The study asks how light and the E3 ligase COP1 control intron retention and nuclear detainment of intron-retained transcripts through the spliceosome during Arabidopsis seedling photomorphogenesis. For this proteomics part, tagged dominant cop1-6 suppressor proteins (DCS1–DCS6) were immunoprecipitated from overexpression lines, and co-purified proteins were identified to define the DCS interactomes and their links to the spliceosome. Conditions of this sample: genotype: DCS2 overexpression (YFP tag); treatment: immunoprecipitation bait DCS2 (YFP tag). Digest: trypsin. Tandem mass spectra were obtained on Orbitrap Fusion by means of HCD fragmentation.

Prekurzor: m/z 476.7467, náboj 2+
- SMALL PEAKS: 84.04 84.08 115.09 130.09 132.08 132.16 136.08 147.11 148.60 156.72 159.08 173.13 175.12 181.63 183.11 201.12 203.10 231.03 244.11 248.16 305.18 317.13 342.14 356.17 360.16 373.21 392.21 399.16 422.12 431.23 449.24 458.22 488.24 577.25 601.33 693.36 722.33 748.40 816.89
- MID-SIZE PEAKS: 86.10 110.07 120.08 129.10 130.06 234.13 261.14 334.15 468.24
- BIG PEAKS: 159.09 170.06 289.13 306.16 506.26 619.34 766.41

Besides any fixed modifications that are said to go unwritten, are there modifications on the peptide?
No.

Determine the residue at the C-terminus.
Residue: lysine (K).

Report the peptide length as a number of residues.
Residues: 9.

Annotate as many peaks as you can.
147.11 = y1 +K, 248.16 = y2 +T, 305.18 = y3 +G, 392.21 = y4 +S, 449.24 = y5 +G, 506.26 = y6 +G, 619.34 = y7 +I, 766.41 = y8 +F, 334.15 = b2 +WF, 129.10 = y1-H2O, 130.09 = y1-NH3, 431.23 = y5-H2O, 488.24 = y6-H2O, 601.33 = y7-H2O, 748.40 = y8-H2O, 306.16 = a2, 468.24 = prec-NH3²⁺, 159.08 = internal GT, 84.08 = imm. K-NH3, 86.10 = imm. L/I, 120.08 = imm. F, 159.09 = imm. W

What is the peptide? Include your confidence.
WFIGGSGTK
Reliability: 0.99
Also possible: none

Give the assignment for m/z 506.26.
m/z 506.26 is due to y6, that is, the last 6 residues (GGSGTK), charge 1+.

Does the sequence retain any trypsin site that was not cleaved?
Missed cleavages: none.